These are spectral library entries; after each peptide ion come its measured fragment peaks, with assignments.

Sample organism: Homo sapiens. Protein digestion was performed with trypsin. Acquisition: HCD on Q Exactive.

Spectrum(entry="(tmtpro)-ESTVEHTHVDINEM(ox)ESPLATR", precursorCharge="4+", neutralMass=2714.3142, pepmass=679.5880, peakList={102.06: (212, "immonium E"), 110.07: (440, "immonium H"), 116.07: 33, 120.08: 46, 136.08: 64, 138.06: 44, 157.10: (30, "int. SP-CO"), 158.09: (68, "y1-NH3"), 167.08: (56, "int. SP-H2O"), 171.08: 41, 173.09: (30, "int. AT"), 175.12: (272, "y1"), 183.15: (124, "int. PL-CO"), 185.09: (62, "int. SP"), 195.08: 86, 196.06: 32, 199.07: 39, 201.12: (47, "int. TV"), 209.14: (42, "int. HV-CO"), 211.14: (89, "int. PL"), 213.09: 66, 216.10: (48, "int. NE-CO"), 226.08: (41, "int. NE-H2O"), 230.17: 54, 237.13: (47, "int. HV"), 239.11: (82, "int. HT"), 244.09: (32, "int. NE"), 259.07: (106, "int. EM(ox)-H2O"), 259.14: (60, "y2-NH3"), 276.17: (95, "y2"), 277.09: (73, "int. EM(ox)"), 279.17: (128, "y5 2+"), 282.18: (71, "int. PLA"), 296.12: 34, 305.21: (55, "tag ion"), 321.21: 56, 323.22: 78, 324.12: 48, 330.18: (64, "y3-NH3"), 338.18: (33, "int. THV"), 341.18: 63, 347.20: (209, "y3"), 352.16: (95, "int. HVD"), 391.21: 41, 420.24: 55, 434.26: (97, "b1"), 451.32: 57, 453.21: (62, "int. THVD"), 460.29: (194, "y4"), 475.24: (29, "int. HTHV"), 480.57: (240, "b10 3+"), 494.26: (109, "b6 2+"), 503.28: (45, "b2-H2O"), 521.29: (60, "b2"), 521.78: 35, 522.77: 45, 535.78: (113, "b7-H2O 2+"), 539.33: (33, "y5-H2O"), 540.31: (52, "y5-NH3"), 544.78: (130, "b7 2+"), 556.28: (73, "b12 3+"), 557.34: (999, "y5"), 567.28: 52, 590.27: 31, 590.31: 75, 591.30: 33, 593.62: 43, 599.31: 147, 604.31: (82, "b8-H2O 2+"), 613.31: (210, "b8 2+"), 622.34: (189, "b3"), 644.37: (426, "y6"), 648.85: 60, 662.84: (143, "b9 2+"), 667.34: 29, 711.35: (94, "b10-H2O 2+"), 719.31: 31, 720.36: (553, "b10 2+"), 721.41: (111, "b4"), 755.41: (102, "y7-H2O"), 762.90: 63, 773.42: (314, "y7"), 776.90: (111, "b11 2+"), 781.41: 34, 783.40: 36, 822.45: (30, "a5"), 825.42: (31, "b12-NH3 2+"), 833.92: (130, "b12 2+"), 850.45: (272, "b5"), 856.45: (107, "y8-CH4SO"), 876.48: 36, 889.93: (32, "b13-NH3 2+"), 898.44: (87, "b13 2+"), 920.45: (29, "y8"), 959.51: (32, "a6"), 985.50: (48, "y9-CH4SO"), 987.51: (87, "b6"), 1044.53: 31, 1070.55: (33, "b7-H2O"), 1088.55: (67, "b7")})
Probability: 0.99

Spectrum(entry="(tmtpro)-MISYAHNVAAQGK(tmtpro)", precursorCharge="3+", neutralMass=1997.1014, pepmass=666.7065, peakList={101.07: (23, "immonium Q"), 102.06: 13, 104.07: 23, 110.07: (999, "immonium H"), 111.07: 12, 120.08: 18, 136.08: (181, "immonium Y"), 158.09: 11, 166.06: 13, 173.15: 14, 175.12: 47, 181.11: (33, "int. AH-CO"), 186.12: (32, "int. NV-CO"), 191.09: 11, 192.08: 12, 207.09: 27, 209.10: (31, "int. AH"), 214.12: (34, "int. NV"), 223.11: 10, 224.11: (15, "int. HN-CO"), 230.17: 94, 232.18: 23, 233.18: 31, 235.08: 11, 240.10: 12, 242.11: 11, 252.11: (124, "int. HN"), 270.11: 29, 281.18: 25, 285.16: (22, "int. NVA"), 305.21: (90, "tag ion"), 315.17: 11, 321.21: 40, 323.15: (32, "int. AHN"), 323.22: 30, 333.17: 23, 333.21: 27, 351.18: (23, "int. HNV"), 388.29: 36, 391.21: 33, 408.26: (31, "a1"), 422.22: (19, "int. AHNV"), 435.74: 10, 436.26: (149, "b1"), 451.32: (117, "y1"), 468.28: 12, 482.27: 11, 490.27: 48, 503.77: 12, 504.27: (162, "b6 2+"), 507.34: 15, 508.34: (209, "y2"), 521.34: (16, "a2"), 538.78: 16, 547.29: 52, 549.34: (101, "b2"), 552.28: (18, "b7-H2O 2+"), 560.79: 10, 561.29: (242, "b7 2+"), 567.34: 11, 588.32: 17, 596.83: 16, 602.32: (11, "b8-NH3 2+"), 610.82: (54, "b8 2+"), 618.36: (82, "b3-H2O"), 619.37: (71, "y3-NH3"), 635.90: 26, 636.36: 162, 646.34: (17, "b9 2+"), 649.40: 13, 707.44: (128, "y4"), 753.43: 12, 771.44: (56, "a4"), 778.47: (131, "y5"), 781.42: (72, "b4-H2O"), 798.44: 17, 799.43: (235, "b4"), 842.48: (51, "a5"), 865.40: 10, 869.47: 27, 870.47: (539, "b5"), 877.54: (38, "y6"), 991.59: (21, "y7"), 1121.57: (11, "b7")})
Probability: 0.99

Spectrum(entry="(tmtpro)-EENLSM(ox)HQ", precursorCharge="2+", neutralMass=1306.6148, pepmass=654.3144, peakList={101.07: (38, "immonium Q"), 102.06: (21, "immonium E"), 104.07: 20, 110.07: (999, "immonium H"), 120.08: 13, 122.08: 17, 136.08: 24, 138.07: 28, 147.08: (129, "y1"), 153.07: 23, 155.09: 20, 156.08: 73, 158.09: 14, 161.75: 13, 161.76: 15, 166.06: 16, 167.09: 20, 175.12: 37, 193.11: 37, 195.09: 17, 204.08: 15, 207.12: 18, 216.10: 20, 221.10: 102, 225.10: 16, 226.08: 17, 230.17: 55, 233.18: 17, 235.12: 34, 238.13: 14, 239.11: 29, 248.11: 15, 249.10: 86, 255.15: 13, 257.11: (23, "int. M(ox)H-CO"), 266.12: (61, "y2-H2O"), 267.11: (31, "y2-NH3"), 283.14: 13, 284.14: (265, "y2"), 285.10: (26, "int. M(ox)H"), 290.12: 23, 294.12: 13, 305.21: (41, "tag ion"), 308.13: 32, 323.23: 18, 339.18: 20, 350.15: 19, 354.14: 17, 355.20: 18, 367.17: (64, "y3-CH4SO"), 406.26: (21, "a1"), 409.28: 17, 421.72: 29, 430.23: 28, 431.17: (16, "y3"), 433.27: 19, 434.26: (129, "b1"), 436.20: 19, 439.23: 21, 451.32: 47, 454.20: (30, "y4-CH4SO"), 496.31: 17, 518.20: (25, "y4"), 535.31: (15, "a2"), 549.28: 27, 557.80: 12, 558.29: 33, 563.30: (114, "b2"), 567.29: (22, "y5-CH4SO"), 579.79: 15, 613.31: 13, 613.80: 15, 622.27: 17, 622.32: (60, "p-CH4SO 2+"), 626.29: 36, 647.06: 14, 649.35: (61, "a3"), 676.34: 19, 677.34: (387, "b3"), 681.33: (24, "y6-CH4SO"), 720.38: 19, 762.43: (93, "a4"), 780.41: 38, 790.43: (195, "b4"), 804.37: 13, 849.46: (60, "a5"), 859.45: (151, "b5-H2O"), 876.46: 17, 877.46: (236, "b5"), 904.40: 14, 942.49: 55, 943.48: 23, 960.50: (120, "b6-CH4SO"), 1006.48: (23, "b6-H2O"), 1024.49: (26, "b6"), 1082.48: 14, 1083.49: 31, 1086.50: 24, 1087.50: 31, 1088.51: 32})
Probability: 0.99

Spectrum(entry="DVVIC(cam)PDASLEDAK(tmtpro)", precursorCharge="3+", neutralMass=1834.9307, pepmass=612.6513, peakList={102.06: (141, "immonium E"), 110.07: 47, 120.08: 22, 136.08: 46, 141.07: (25, "int. AS-H2O"), 142.09: 71, 159.08: (123, "int. AS"), 167.08: 21, 169.10: 42, 173.13: (113, "int. SL-CO"), 175.12: 55, 181.06: 31, 185.09: (56, "int. PD-CO"), 185.17: (87, "int. VI-CO"), 187.07: (47, "int. DA"), 187.11: (999, "a2"), 199.07: 42, 201.12: (54, "int. SL"), 213.07: 28, 213.09: (284, "int. PD"), 213.16: (70, "int. VI"), 215.10: (963, "b2"), 215.14: (61, "int. LE-CO"), 216.05: 20, 217.08: (22, "int. ED-CO"), 227.07: (64, "int. ED-H2O"), 230.10: (22, "int. C(cam)P-CO"), 230.17: 106, 232.18: 45, 241.06: 35, 243.13: (54, "int. LE"), 245.08: (38, "int. ED"), 246.13: (28, "int. IC(cam)-CO"), 252.10: 21, 254.15: 32, 256.09: (38, "int. DAS-H2O"), 256.13: 23, 258.09: (51, "int. C(cam)P"), 261.68: (23, "y2 2+"), 269.15: 67, 274.10: (28, "int. DAS"), 274.12: (91, "int. IC(cam)"), 276.07: 38, 284.12: (254, "int. PDA"), 301.15: 21, 305.21: (143, "tag ion"), 314.17: (529, "b3"), 331.08: 41, 335.14: 24, 343.16: 25, 353.15: 214, 355.11: 32, 356.09: 51, 358.16: (34, "int. LED"), 371.16: (128, "int. PDAS"), 373.12: (225, "int. C(cam)PD"), 373.19: (76, "int. VIC(cam)"), 375.13: 61, 383.19: 22, 388.29: 93, 389.15: 25, 395.19: 31, 402.11: 45, 416.16: 36, 427.26: (100, "b4"), 438.23: 39, 444.16: (134, "int. C(cam)PDA"), 450.32: 65, 451.32: (972, "y1"), 456.25: 42, 466.23: 50, 474.20: 44, 484.24: (32, "int. PDASL"), 488.22: 24, 495.17: 23, 513.18: 117, 521.36: 23, 522.36: (548, "y2"), 531.19: 72, 564.40: 37, 587.29: (32, "b5"), 598.27: 25, 616.28: 23, 619.38: (37, "y3-H2O"), 626.26: 53, 636.38: 28, 637.38: (474, "y3"), 644.27: 26, 677.49: 21, 725.33: 32, 728.31: 33, 748.42: (95, "y4-H2O"), 766.43: (235, "y4"), 879.51: (59, "y5"), 966.54: (54, "y6"), 1061.64: 62, 1064.65: 24, 1065.66: 27, 1066.65: 36, 1067.66: 42})
Probability: 0.99

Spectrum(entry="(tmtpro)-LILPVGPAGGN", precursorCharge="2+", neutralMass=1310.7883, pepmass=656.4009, peakList={101.07: 16, 102.05: 16, 104.07: 19, 110.07: 40, 111.04: 21, 113.06: 17, 115.05: (29, "y1-H2O"), 115.09: 41, 120.08: 122, 123.08: 51, 136.08: 65, 139.07: 14, 141.10: (123, "int. PA-CO"), 155.07: 19, 155.08: (241, "int. GP"), 158.09: 23, 159.09: 38, 161.75: 17, 167.08: 15, 169.10: (132, "int. PA"), 169.13: (92, "int. PV-CO"), 173.06: (56, "y2-NH3"), 175.09: 17, 175.12: 52, 183.10: 56, 183.15: (19, "int. LP-CO"), 188.12: 18, 189.07: 29, 190.08: (58, "y2"), 194.14: 15, 197.13: (52, "int. PV"), 198.12: 49, 208.11: 43, 211.14: (21, "int. LP"), 212.10: 56, 226.12: (230, "int. GPA"), 230.08: (20, "y3-NH3"), 230.17: 59, 233.18: 24, 235.11: 15, 238.12: 18, 247.10: (74, "y3"), 248.19: 15, 254.15: (124, "int. PVG"), 255.14: 36, 258.15: 14, 278.17: 17, 281.18: 26, 283.14: (137, "int. GPAG"), 288.20: 22, 295.14: 17, 304.21: 16, 304.23: 14, 305.21: (145, "tag ion"), 307.20: 19, 312.17: 29, 318.14: (32, "y4"), 321.21: 123, 322.74: 22, 323.22: 41, 326.20: 157, 333.21: 43, 337.20: 15, 340.16: 73, 371.26: 45, 388.29: 25, 390.30: (186, "a1"), 394.24: 24, 397.18: 21, 398.17: (53, "y5-NH3"), 404.28: 28, 409.18: 15, 415.19: (150, "y5"), 417.29: 41, 418.30: (682, "b1"), 420.24: 14, 422.24: (19, "int. PVGPA"), 451.27: 20, 451.32: 78, 452.28: 20, 454.20: 17, 455.19: (29, "y6-NH3"), 472.21: (161, "y6"), 479.26: (17, "int. PVGPAG"), 503.39: (84, "a2"), 530.38: 43, 531.38: (768, "b2"), 538.35: 16, 551.32: 19, 600.47: 14, 616.47: (68, "a3"), 643.46: 61, 644.47: (999, "b3"), 668.33: (34, "y8"), 741.42: 18, 741.52: (46, "b4"), 767.44: 15, 812.59: (39, "a5"), 840.59: (125, "b5"), 897.61: (188, "b6")})
Probability: 0.99